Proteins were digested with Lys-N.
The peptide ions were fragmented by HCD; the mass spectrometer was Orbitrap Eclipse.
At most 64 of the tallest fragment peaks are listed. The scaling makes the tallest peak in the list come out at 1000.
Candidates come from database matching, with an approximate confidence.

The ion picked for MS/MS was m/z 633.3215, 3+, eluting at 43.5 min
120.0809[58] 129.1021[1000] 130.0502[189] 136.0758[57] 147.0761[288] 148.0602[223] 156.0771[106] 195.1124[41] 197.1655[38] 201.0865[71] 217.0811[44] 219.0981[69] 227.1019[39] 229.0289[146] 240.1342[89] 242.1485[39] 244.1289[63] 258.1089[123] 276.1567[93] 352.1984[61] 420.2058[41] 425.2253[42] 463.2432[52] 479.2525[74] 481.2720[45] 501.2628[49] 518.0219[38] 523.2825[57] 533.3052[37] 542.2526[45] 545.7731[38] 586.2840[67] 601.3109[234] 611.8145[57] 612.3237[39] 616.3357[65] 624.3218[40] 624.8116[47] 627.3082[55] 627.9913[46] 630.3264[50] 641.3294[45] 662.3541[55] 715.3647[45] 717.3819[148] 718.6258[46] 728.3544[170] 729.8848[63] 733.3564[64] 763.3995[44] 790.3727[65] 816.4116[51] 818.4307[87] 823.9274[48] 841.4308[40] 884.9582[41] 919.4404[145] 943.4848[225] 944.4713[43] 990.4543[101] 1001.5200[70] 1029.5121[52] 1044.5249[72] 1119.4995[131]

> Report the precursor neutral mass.
Mass (neutral) 1896.943 Da, computed as (m/z − 1.00728) × 3.

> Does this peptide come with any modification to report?
Modifications to report: none.

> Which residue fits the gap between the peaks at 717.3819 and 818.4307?
The gap is 101.0488, which matches threonine (T), residue mass 101.0477.

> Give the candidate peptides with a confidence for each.
KQLYETTDTTTRLQAE, 99%

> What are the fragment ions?
b2-H2O++: 120.0809
y1-H2O+: 130.0502
Y immonium: 136.0758
y1+: 148.0602
y2-H2O+: 201.0865
y2+: 219.0981
b2-NH3+: 240.1342
b4+: 533.3052
y5+: 616.3357
precursor-H2O+++: 627.3082
b5+: 662.3541
y6+: 717.3819
b6+: 763.3995
y7+: 818.4307

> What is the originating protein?
Exportin-7 (XPO7, Q9UIA9), residues 16 to 31.

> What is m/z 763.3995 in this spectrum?
m/z 763.3995 is labelled b6+, which refers to the first 6 residues (KQLYET), charge 1+.

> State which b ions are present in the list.
b4, b5 and b6.

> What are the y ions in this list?
y1, y2, y5, y6 and y7.